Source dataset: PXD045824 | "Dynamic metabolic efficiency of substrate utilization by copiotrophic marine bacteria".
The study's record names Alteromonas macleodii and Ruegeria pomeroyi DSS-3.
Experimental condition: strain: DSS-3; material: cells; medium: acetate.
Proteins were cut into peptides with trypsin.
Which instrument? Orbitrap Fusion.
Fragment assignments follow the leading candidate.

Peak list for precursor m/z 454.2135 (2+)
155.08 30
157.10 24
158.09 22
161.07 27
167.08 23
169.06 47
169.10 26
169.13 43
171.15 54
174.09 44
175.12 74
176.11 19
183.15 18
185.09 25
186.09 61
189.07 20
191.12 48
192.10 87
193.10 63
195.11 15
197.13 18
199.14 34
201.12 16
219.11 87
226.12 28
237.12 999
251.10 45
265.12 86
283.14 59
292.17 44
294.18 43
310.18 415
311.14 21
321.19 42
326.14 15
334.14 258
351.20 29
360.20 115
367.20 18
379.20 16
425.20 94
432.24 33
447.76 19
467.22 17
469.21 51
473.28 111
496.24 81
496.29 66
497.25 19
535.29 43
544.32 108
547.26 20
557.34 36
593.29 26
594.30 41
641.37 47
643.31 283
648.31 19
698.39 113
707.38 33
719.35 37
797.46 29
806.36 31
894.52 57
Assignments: 191.12 is FA-CO internal | 219.11 is FA internal | 237.12 is a2 | 265.12 is b2 | 283.14 is YF-CO internal | 292.17 is y2-H2O | 310.18 is y2 | 311.14 is YF internal | 334.14 is FAD internal | 425.20 is y3 | 496.24 is y4 | 643.31 is y5
Top candidate: TYFADYK
Est. probability: 99%
Modifications: none
Backbone bonds with an ion: 4 of 6
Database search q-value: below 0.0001
From protein: Acetyl-coenzyme A synthetase (acs, Q5LSF5)
Position in protein: 493-499
Organism: Ruegeria pomeroyi
Stretches of unproven order: T1-Y2, Y6-K7
Apparently also in the isolation window: ANPSPPVGPALGQR/3 at m/z 454.25, with 175.12 is y1 | 186.09 is b2 | 360.20 is y3 | 467.22 is b5 | 473.28 is y4 | 544.32 is y5 | 641.37 is y6 | 698.39 is y7 | 797.46 is y8 | 894.52 is y9